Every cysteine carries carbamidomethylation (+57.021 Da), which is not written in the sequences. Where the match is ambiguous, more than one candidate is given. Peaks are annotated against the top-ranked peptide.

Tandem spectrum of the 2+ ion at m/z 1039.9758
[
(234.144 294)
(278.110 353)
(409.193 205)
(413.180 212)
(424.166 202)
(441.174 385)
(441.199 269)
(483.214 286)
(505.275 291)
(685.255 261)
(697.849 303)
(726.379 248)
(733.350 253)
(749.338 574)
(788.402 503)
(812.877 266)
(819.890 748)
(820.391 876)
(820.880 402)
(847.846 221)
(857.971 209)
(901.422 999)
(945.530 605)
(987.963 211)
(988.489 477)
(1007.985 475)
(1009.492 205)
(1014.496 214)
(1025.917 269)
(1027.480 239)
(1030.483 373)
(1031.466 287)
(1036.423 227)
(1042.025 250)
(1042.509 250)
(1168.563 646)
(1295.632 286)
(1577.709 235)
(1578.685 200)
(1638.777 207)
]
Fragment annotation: 901.422 (y15²⁺), 820.391 (y14²⁺+i), 819.890 (y14²⁺), 749.338 (y6), 441.174 (b3), 278.110 (b2), 697.849 (y12²⁺), 505.275 (y4), 1031.466 (precursor-NH3²⁺), 1295.632 (y11), 685.255 (b5), 413.180 (a3), 1638.777 (y14), 1009.492 (y8)
Suggested sequence: NYYPM(+15.99)VQSAFIEDDKSR
Conf.: 0.90
Alternatives: none
Molecular formula: C91H135N23O31S; Precursor error: -2.1 ppm; Intensity explained: 43%; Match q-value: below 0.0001; Species: Mus musculus; Neutral mass: 2077.937 Da

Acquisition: Organism of origin: Mus musculus. Sample details: material: spleen macrophages; health: beta-thalassemia; genotype: Hbbth3/+ (heterozygous beta1/beta2 globin deletion). Digested with trypsin. Spectra from timsTOF Pro 2.